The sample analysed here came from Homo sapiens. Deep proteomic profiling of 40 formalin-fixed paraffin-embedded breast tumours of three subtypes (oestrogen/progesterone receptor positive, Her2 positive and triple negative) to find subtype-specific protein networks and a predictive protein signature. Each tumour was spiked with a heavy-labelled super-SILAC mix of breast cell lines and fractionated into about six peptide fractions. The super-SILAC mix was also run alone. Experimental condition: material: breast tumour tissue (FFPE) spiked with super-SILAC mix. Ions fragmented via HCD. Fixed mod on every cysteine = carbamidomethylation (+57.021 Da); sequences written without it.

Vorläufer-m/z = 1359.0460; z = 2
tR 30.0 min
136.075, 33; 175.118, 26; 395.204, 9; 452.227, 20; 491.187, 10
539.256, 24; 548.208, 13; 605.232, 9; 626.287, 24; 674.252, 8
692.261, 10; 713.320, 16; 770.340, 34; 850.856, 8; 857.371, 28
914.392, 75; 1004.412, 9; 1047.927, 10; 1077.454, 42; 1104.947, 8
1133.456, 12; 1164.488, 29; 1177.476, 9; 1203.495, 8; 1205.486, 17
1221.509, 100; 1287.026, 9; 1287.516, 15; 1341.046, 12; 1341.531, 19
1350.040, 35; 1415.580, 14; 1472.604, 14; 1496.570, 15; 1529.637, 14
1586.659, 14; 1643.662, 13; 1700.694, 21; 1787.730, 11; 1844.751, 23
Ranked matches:
1. SGYSGHGGGGGGSGYSGGGSGYSSGGSGYSGR (prob. 90%)
Modifications: none
Chemical formula: C109H153N37O46
Monoisotopic mass: 2716.0770 Da
Mass error: +0.1 ppm
Explained intensity: 51%
Cleavages seen: 9 of 31
Peak labels:
m/z 136.075: immonium Y
m/z 175.118: y1
m/z 539.256: y5
m/z 626.287: y6
m/z 914.392: y10
m/z 1077.454: y11
m/z 1133.456: y27 2+
m/z 1203.495: y13-H2O
m/z 1205.486: y29 2+
m/z 1221.509: y13
m/z 1287.026: y30 2+
m/z 1350.040: prec-H2O 2+
m/z 1496.570: b19